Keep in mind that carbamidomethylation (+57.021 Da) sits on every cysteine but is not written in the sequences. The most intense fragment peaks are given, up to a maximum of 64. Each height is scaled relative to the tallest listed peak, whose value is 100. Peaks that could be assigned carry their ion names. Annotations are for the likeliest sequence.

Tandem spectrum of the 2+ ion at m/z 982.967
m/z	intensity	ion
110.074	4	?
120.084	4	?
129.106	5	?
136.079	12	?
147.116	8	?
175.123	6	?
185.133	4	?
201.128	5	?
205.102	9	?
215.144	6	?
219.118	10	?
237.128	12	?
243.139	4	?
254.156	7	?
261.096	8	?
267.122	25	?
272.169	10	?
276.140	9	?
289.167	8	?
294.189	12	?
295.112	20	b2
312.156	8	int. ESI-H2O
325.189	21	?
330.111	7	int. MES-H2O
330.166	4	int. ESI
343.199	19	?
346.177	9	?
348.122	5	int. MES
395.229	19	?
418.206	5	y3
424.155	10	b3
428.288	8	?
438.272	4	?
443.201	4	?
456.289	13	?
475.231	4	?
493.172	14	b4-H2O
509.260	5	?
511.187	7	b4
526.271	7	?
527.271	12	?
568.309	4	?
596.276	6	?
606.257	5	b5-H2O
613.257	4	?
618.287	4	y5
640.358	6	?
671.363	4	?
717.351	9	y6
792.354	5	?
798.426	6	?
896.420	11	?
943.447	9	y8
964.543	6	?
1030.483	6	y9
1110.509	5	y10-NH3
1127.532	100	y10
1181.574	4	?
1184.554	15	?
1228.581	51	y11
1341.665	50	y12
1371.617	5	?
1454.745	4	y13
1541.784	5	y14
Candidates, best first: {"YMESIITPSPEVAEENR": "99%"}
Modifications: none
Calculated monoisotopic mass: 1963.9197 Da
Share of listed intensity explained: 47%
Bond coverage: 11 of 16
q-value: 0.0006
Precursor neutral mass: 1963.919 Da
Stretches of unproven order: Y1-M2, P10-E11, A13-E14, E15-R17

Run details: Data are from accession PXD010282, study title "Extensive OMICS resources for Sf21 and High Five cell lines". Organisms in this study: Spodoptera frugiperda and Trichoplusia ni. The protein sample was treated with trypsin for digestion. The software merged each recognised isotope cluster into one peak at charge 1.